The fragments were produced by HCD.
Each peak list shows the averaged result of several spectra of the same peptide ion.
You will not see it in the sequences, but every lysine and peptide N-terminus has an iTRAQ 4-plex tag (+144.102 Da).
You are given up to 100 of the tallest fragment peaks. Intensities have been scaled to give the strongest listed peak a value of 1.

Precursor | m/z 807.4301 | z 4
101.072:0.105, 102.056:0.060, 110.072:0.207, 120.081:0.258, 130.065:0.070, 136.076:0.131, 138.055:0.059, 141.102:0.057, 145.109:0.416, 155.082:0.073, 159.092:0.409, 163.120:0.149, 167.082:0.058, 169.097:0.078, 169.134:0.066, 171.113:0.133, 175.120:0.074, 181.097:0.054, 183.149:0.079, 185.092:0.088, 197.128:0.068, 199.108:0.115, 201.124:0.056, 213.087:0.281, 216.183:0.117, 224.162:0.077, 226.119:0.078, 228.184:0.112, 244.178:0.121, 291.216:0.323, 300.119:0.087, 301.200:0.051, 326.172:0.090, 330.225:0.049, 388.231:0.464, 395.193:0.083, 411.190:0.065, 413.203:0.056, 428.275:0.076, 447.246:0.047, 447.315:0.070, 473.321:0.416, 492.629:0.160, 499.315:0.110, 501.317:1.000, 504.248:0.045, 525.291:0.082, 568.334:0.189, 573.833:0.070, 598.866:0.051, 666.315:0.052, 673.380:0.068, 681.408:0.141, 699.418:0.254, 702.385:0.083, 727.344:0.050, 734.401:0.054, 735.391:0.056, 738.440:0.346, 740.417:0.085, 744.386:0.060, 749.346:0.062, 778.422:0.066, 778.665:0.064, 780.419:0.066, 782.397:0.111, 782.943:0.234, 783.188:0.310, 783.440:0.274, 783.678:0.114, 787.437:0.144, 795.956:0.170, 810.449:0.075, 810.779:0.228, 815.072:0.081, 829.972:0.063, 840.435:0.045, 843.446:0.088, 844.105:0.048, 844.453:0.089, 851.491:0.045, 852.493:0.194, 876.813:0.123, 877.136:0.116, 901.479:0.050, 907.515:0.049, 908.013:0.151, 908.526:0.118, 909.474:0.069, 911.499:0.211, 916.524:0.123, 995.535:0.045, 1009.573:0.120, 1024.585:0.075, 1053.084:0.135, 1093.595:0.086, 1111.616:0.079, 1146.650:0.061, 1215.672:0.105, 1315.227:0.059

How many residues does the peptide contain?
25 residues in total.

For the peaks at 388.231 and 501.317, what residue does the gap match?
The spacing of 113.086 matches leucine or isoleucine (L/I), whose residue mass is 113.084.

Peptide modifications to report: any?
Yes, phosphorylation on S22.

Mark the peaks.
101.072: immonium Q
110.072: immonium H
145.109: whole tag
159.092: immonium W
171.113: int. GL
181.097: int. PT-H2O
185.092: int. PD-CO
199.108: int. PT
201.124: int. LS
213.087: int. PD
216.183: a1
244.178: b1
291.216: y1
326.172: int. PDL
330.225: int. GK
388.231: b3
411.190: int. PTPD
413.203: int. PDLS
428.275: y2
473.321: a4
499.315: y3
501.317: b4
525.291: y11 3+
568.334: y4-H3PO4
573.833: y9-H3PO4 2+
666.315: y4
681.408: b6-H2O
699.418: b6
727.344: int. PDLSWQ
738.440: y11-H3PO4 2+
778.422: y11-H2O 2+
780.419: y6-H3PO4
782.943: precursor-H3PO4 4+
783.188: precursor-H3PO4 4+ isotope
783.440: precursor-H3PO4 4+ 2nd isotope
783.678: precursor-H3PO4 4+ 3rd isotope
787.437: y11 2+
795.956: y12-H3PO4 2+
843.446: y19 3+
852.493: y13-H3PO4 2+
901.479: y13 2+
909.474: y21 3+
911.499: b8
916.524: y14-H3PO4 2+
1009.573: y15-H3PO4 2+
1024.585: b9
1053.084: y16-H3PO4 2+
1093.595: b10-H2O
1111.616: b10
1146.650: y9-H3PO4
1215.672: y19-H3PO4 2+

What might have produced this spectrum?
VSGLPTPDLSWQLDGKPIRPDS(ph)AHK (confident, 99%)

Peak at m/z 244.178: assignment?
What appears at m/z 244.178 is b1, namely the first residue (V), charge 1+.

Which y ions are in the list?
y1, y2, y3, y4, y11, y13, y19 and y21.